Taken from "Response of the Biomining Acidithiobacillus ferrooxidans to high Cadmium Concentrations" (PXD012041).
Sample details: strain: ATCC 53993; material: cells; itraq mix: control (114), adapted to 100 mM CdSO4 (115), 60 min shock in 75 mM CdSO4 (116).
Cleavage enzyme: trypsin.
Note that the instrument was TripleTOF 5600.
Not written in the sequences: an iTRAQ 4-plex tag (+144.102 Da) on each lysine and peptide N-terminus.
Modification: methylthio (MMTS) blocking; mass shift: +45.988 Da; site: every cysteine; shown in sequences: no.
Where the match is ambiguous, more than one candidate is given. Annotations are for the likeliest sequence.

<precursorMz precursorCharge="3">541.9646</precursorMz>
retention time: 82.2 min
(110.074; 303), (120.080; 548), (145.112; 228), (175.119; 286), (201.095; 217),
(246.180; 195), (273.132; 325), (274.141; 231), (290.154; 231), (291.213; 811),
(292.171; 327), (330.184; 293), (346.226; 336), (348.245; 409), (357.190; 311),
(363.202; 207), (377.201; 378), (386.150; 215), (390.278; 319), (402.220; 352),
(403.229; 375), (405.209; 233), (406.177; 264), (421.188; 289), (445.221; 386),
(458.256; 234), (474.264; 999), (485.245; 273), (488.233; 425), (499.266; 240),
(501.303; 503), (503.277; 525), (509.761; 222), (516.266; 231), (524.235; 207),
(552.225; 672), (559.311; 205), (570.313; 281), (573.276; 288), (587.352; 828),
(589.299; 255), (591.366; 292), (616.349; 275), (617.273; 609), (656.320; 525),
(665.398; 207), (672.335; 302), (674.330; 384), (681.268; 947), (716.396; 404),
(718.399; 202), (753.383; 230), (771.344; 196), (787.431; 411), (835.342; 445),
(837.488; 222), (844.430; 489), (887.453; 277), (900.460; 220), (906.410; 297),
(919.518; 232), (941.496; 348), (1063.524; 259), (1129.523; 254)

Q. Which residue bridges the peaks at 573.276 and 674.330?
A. Subtraction gives 101.054, which matches the residue mass of threonine (T) (101.048).

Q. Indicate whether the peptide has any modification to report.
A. The answer is no.

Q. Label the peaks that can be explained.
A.
ion	m/z
y1	291.213
y5	591.366
y7	837.488
b3	330.184
b4	445.221
b6	573.276
b7	674.330
b7-H2O	656.320
immonium F	120.080

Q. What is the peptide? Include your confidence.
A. AGGDAGTIVFSGVGK [near certain, 99%]
Likely co-fragmented peptide: M[+15.9949]EMEPGAELALDR/3 at m/z 541.27, with y1 175.119, y3 403.229, b2 421.188, y5 587.352, b4 681.268, y6 716.396, y7 787.431, b6 835.342